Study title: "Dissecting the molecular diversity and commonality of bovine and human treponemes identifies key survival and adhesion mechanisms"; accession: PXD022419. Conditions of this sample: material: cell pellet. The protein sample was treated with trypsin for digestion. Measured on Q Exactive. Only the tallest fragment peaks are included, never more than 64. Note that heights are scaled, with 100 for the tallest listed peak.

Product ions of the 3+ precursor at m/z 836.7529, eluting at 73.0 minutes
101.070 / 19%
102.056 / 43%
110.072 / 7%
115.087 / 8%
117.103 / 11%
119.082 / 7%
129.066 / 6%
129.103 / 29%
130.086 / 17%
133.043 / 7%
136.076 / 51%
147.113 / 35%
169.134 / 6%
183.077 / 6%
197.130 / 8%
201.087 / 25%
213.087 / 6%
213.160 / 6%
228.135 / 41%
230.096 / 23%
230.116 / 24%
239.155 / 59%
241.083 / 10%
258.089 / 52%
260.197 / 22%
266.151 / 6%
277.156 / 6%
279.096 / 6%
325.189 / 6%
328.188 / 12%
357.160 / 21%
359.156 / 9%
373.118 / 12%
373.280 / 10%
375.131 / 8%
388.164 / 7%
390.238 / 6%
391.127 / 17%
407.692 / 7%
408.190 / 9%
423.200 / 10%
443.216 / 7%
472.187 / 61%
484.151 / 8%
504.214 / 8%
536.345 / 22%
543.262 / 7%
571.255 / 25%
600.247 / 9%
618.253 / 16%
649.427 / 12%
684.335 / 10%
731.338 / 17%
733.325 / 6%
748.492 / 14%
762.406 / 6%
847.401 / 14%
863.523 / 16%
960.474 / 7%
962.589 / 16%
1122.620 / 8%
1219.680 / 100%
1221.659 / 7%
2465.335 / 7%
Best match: VQC(+57.02)TEITQEAEPC(+57.02)VDVLYLLK
Reliability: near certain, 99%
Runners-up: nothing close
PTMs: carbamidomethylation on C3 and carbamidomethylation on C13
Calculated mass: 2507.2288 Da
Precursor error: +3.2 ppm
Source protein: beta-N-acetylhexosaminidase (FUT82_07365, A0A0B7GSA8)
Protein positions: 56-76
Observed mass: 2507.237 Da
Residues whose order the peaks leave open: V1-Q2, T4-E5, T7-E11
Interpreted peaks: Imm-Q = 101.070, Imm-E = 102.056, y1-H2O = 129.103, y1-NH3 = 130.086, Imm-C(cam) = 133.043, Imm-Y = 136.076, y1 = 147.113, EA-H2O internal = 183.077, EA internal = 201.087, VL internal = 213.160, b2 = 228.135, PC(+57.02)-CO internal = 230.096, PC(+57.02) internal = 258.089, y2 = 260.197, LY internal = 277.156, DVL internal = 328.188, PC(+57.02)V internal = 357.160, TQE internal = 359.156, C(+57.02)TE-H2O internal = 373.118, y3 = 373.280, C(+57.02)VD internal = 375.131, b3 = 388.164, LYL internal = 390.238, C(+57.02)TE internal = 391.127, b4-NH3 = 472.187, C(+57.02)TEI internal = 504.214, y4 = 536.345, PC(+57.02)VDV internal = 571.255, b5-H2O = 600.247, b5 = 618.253, y5 = 649.427, PC(+57.02)VDVL internal = 684.335, b6 = 731.338, y6 = 748.492, y7 = 863.523, y8 = 962.589, y9 = 1122.620, y10 = 1219.680